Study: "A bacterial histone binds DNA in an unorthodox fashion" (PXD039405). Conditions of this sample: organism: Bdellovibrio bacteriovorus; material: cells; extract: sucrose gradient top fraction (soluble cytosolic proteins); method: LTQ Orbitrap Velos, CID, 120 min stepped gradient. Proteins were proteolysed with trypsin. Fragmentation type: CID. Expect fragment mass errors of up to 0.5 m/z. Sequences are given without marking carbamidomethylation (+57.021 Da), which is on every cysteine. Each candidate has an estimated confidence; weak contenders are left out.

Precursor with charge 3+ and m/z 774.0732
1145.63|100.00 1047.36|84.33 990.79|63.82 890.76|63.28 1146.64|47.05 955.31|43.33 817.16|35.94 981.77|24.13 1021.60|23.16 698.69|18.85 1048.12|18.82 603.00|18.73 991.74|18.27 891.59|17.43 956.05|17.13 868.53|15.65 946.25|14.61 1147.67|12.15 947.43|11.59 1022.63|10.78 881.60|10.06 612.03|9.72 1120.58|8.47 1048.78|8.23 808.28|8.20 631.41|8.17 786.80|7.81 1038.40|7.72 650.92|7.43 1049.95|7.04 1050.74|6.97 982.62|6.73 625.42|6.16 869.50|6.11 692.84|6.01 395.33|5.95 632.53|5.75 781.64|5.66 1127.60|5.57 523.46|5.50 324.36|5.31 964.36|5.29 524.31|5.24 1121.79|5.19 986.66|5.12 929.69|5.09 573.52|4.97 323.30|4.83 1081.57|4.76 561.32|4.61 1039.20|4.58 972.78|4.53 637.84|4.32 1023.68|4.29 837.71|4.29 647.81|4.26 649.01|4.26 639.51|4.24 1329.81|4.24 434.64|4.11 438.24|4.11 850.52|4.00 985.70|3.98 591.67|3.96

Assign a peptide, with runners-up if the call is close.
QVIAEFANEHTVIHTANLQGK
Confidence in the match: 99%

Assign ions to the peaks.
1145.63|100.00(?) 1047.36|84.33(y19++) 990.79|63.82(y18++) 890.76|63.28(y16++) 1146.64|47.05(?) 955.31|43.33(y17++) 817.16|35.94(y15++) 981.77|24.13(y9 or y18-H2O++) 1021.60|23.16(?) 698.69|18.85(y19+++) 1048.12|18.82(?) 603.00|18.73(?) 991.74|18.27(?) 891.59|17.43(?) 956.05|17.13(?) 868.53|15.65(y8) 946.25|14.61(y17-H2O++) 1147.67|12.15(?) 947.43|11.59(?) 1022.63|10.78(?) 881.60|10.06(b16++ or y16-H2O++) 612.03|9.72(b11-H2O++) 1120.58|8.47(?) 1048.78|8.23(?) 808.28|8.20(y15-H2O++ or y15-NH3++) 631.41|8.17(?) 786.80|7.81(?) 1038.40|7.72(?) 650.92|7.43(?) 1049.95|7.04(?) 1050.74|6.97(?) 982.62|6.73(?) 625.42|6.16(?) 869.50|6.11(y8 iso1) 692.84|6.01(?) 395.33|5.95(b4-NH3) 632.53|5.75(?) 781.64|5.66(y14++) 1127.60|5.57(?) 523.46|5.50(?) 324.36|5.31(?) 964.36|5.29(?) 524.31|5.24(?) 1121.79|5.19(?) 986.66|5.12(?) 929.69|5.09(?) 573.52|4.97(?) 323.30|4.83(b3-H2O) 1081.57|4.76(?) 561.32|4.61(?) 1039.20|4.58(?) 972.78|4.53(?) 637.84|4.32(?) 1023.68|4.29(?) 837.71|4.29(?) 647.81|4.26(?) 649.01|4.26(?) 639.51|4.24(?) 1329.81|4.24(?) 434.64|4.11(?) 438.24|4.11(?) 850.52|4.00(y8-H2O) 985.70|3.98(?) 591.67|3.96(?)